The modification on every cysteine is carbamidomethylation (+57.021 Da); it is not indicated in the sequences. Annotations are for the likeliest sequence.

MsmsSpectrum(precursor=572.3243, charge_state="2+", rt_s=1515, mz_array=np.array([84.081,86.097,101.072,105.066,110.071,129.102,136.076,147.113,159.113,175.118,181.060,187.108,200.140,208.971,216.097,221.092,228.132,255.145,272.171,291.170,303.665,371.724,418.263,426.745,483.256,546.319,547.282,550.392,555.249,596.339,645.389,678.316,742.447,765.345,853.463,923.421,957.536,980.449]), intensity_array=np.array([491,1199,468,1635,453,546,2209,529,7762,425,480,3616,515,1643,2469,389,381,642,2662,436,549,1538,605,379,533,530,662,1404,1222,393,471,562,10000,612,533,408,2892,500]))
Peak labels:
147.11  y1
418.26  y4
546.32  y5
645.39  y6
742.45  y7
371.72  y7(2+)
957.54  y9
187.11  b2
129.10  y1-H2O
853.46  y8-NH3
426.75  y8-H2O(2+)
159.11  a2
200.14  VQ-CO internal
216.10  SQ internal
228.13  VQ internal
483.26  PVQTG internal
596.34  PVQTGI internal
84.08  imm(K-NH3)
86.10  imm(L/I)
101.07  imm(Q)
Leading candidate: SVSQPVQTGIK
Est. probability: 0.50
Not ruled out: SVSQPVQTGLK (0.50)
Mass alone cannot separate the I and L versions.

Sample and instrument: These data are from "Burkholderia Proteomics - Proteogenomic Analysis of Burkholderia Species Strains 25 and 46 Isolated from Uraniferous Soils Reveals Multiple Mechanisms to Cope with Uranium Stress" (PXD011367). Organism: Burkholderia sp. H5.7(2011). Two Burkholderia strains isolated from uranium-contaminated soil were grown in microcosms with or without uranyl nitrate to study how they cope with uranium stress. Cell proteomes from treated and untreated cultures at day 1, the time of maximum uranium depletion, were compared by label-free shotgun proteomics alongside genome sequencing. The sample: strain: SRS-46; genome: SAMN08567954; material: cells; treatment: untreated (no uranium); dose: 0 µM uranium; time: 1 day; medium: 4 M medium with 0.04% yeast extract. Enzyme used for proteolysis: trypsin. Source instrument: Q Exactive.